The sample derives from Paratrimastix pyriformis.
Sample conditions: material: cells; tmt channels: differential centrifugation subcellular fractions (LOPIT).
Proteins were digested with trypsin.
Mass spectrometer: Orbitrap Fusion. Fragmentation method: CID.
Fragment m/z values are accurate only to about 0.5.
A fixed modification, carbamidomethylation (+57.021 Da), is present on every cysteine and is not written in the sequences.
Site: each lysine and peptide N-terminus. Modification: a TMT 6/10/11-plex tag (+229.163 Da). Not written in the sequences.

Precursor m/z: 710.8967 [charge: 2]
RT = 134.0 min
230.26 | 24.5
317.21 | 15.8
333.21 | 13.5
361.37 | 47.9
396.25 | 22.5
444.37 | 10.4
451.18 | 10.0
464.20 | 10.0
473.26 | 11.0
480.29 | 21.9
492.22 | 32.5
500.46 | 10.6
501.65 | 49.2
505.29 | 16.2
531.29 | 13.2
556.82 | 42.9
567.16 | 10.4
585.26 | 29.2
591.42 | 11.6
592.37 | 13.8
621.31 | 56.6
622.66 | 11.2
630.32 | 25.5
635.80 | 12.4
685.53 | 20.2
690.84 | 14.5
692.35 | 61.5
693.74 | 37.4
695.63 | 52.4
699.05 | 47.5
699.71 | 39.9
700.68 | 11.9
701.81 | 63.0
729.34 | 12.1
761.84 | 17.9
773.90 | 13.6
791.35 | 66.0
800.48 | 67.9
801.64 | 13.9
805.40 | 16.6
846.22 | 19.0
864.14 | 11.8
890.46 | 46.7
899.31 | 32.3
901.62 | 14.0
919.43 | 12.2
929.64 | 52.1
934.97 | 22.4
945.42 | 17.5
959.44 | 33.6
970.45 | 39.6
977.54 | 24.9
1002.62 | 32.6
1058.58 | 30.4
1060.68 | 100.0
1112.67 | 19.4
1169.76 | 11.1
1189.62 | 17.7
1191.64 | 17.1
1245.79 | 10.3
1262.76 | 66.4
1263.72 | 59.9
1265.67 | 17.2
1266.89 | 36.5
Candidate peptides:
#1 MMEAVVSVLGR 0.99
Modified residues: only the fixed ones
Formula: C58[13C]4H110N15[15N]O17S2
Precursor error: +0.5 ppm
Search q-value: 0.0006
Source protein: Membrane bound O-acyl transferase family protein (PAPYR_6529, A0ABQ8UHG5)
Residues: 1-11
Labelled peaks: 333.21: a1, 444.37: y4, 464.20: a2, 492.22: b2, 531.29: y5, 621.31: b3, 630.32: y6, 692.35: b4, 701.81: parent-H2O 2+, 729.34: y7, 791.35: b5, 800.48: y8, 801.64: y8 M+1, 890.46: b6, 929.64: y9, 977.54: b7, 1058.58: b8-H2O, 1060.68: y10, 1189.62: b9